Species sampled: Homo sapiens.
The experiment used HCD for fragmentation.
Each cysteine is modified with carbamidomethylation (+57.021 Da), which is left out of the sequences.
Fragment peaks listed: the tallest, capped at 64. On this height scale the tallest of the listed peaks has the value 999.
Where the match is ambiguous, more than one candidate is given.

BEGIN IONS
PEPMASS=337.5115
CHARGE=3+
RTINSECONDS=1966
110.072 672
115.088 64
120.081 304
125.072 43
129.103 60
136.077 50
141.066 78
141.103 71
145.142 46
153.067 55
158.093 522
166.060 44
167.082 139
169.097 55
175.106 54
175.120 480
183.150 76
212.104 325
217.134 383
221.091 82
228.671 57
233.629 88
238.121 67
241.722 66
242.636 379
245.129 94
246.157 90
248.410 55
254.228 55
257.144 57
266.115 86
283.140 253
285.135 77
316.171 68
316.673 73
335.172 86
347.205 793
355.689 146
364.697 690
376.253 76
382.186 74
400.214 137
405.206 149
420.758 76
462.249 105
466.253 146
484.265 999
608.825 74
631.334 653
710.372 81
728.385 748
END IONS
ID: PNAPFHTAR
Est. probability: 99%
PTMs: none | Error: +3.3 ppm | Share of listed intensity explained: 82% | Backbone bonds with an ion: 7 of 8 | Protein: Tartrate-resistant acid phosphatase type 5 (ACP5, P13686) | Location: 38-46 | Taxon: Homo sapiens | Order taken from the database: P1-N2
Annotated peaks:
110.072: imm H
120.081: imm F
141.103: internal-AP-CO
158.093: y1-NH3
169.097: internal-AP
175.120: y1
212.104: b2
217.134: internal-PF-CO
233.629: y4-H2O++
242.636: y4++
245.129: internal-PF
246.157: y2
266.115: b3-NH3
283.140: b3
285.135: internal-FH
316.171: y5++
347.205: y3
355.689: y6-H2O++
364.697: y6++
382.186: internal-PFH
400.214: y7++
466.253: y4-H2O
484.265: y4
631.334: y5
710.372: y6-H2O
728.385: y6